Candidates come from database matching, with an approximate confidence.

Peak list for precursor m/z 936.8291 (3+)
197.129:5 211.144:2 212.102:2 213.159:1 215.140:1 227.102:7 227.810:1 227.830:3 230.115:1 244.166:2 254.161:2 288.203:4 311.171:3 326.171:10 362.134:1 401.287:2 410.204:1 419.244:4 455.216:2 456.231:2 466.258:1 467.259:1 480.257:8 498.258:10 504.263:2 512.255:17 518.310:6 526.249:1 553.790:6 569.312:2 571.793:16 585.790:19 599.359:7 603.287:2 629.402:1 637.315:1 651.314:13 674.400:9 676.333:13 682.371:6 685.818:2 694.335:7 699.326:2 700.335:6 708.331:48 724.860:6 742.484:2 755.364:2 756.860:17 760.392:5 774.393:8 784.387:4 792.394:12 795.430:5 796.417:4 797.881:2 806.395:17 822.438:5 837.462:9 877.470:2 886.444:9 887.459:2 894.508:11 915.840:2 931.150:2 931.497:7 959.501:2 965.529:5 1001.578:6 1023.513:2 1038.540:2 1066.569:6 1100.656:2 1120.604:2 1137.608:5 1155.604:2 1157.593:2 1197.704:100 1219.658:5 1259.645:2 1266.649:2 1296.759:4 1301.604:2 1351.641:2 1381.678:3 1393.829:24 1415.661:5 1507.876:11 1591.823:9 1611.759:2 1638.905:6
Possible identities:
1. RPESVIGM(+15.99)HFMNPVPVMQLVEIIR	favoured
2. RPESVIGM(+15.99)HFMNPVPVMQLVELIR	outside chance
Mass alone cannot separate the I and L versions.
Neutral mass: 2807.465 Da
Assignments, assuming the first:
mz,ion
1197.704,y10
708.331,b12 2+
1393.829,y12
585.790,b10 2+
512.255,b9 2+
806.395,b14 2+
756.860,b13 2+
651.314,b11 2+
1507.876,y13
886.444,b8
599.359,y10 2+
227.102,internal PE
1001.578,y8
1638.905,y14
197.129,internal PV
1415.661,b12
1296.759,y11
288.203,y2
311.171,internal NPV
959.501,b9-CH4SO
569.312,b5
742.484,y6
1023.513,b9
931.150,prec-NH3 3+
254.161,b2
1611.759,b14
1100.656,y9
699.326,b12-H2O 2+
1301.604,b11
797.881,b14-NH3 2+
1120.604,y19 2+
212.102,internal NP
401.287,y3
456.231,internal PVMQ
629.402,y5
213.159,internal VI

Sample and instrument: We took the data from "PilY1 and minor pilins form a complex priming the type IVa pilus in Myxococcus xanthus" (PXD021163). The sample under study is from Myxococcus xanthus DK 1622. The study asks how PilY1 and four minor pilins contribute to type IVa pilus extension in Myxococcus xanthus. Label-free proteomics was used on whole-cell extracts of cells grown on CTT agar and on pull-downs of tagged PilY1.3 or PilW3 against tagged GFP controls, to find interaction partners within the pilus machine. Sample details: strain: DK1622 derivative. The digestion used trypsin. MS used: Q Exactive.